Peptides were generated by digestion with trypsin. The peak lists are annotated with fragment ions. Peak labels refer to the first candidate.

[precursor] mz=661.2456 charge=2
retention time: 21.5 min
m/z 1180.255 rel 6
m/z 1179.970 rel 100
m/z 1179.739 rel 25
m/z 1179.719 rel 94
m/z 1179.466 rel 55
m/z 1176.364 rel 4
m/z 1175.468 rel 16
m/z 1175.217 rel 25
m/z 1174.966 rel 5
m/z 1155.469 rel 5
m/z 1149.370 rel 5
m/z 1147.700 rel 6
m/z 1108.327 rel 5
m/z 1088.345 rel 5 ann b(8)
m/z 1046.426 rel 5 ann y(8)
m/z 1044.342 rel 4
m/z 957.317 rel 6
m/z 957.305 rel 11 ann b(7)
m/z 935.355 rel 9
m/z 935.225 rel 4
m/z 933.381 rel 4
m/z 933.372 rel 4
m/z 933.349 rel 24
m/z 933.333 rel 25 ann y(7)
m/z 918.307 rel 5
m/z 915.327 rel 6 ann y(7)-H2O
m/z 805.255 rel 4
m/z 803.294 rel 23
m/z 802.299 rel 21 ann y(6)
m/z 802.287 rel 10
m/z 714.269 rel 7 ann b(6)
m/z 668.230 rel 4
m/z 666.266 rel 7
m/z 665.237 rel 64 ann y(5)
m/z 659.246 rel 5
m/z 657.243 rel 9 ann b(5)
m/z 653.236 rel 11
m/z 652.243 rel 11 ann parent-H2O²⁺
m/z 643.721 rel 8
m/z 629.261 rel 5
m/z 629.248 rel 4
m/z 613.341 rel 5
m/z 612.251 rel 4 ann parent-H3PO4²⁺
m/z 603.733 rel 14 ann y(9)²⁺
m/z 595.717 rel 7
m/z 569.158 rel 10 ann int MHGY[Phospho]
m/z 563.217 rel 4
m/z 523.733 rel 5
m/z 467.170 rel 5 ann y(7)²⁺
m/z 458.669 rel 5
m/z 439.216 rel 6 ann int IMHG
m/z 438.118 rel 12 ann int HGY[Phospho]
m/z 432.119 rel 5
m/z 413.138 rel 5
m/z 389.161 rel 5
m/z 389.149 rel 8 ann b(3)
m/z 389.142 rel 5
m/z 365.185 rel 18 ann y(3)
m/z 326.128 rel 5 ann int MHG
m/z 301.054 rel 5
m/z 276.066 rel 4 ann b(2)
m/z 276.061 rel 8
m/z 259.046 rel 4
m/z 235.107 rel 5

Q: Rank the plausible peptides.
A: {"DC[Carbamidomethyl]IMHGY[Phospho]MSK": 0.99}

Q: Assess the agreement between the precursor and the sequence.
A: The theoretical value, m/z 661.2424, yields a relative error of +4.9 ppm.

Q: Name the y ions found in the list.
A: y3, y5, y6, y7, y8 and y9.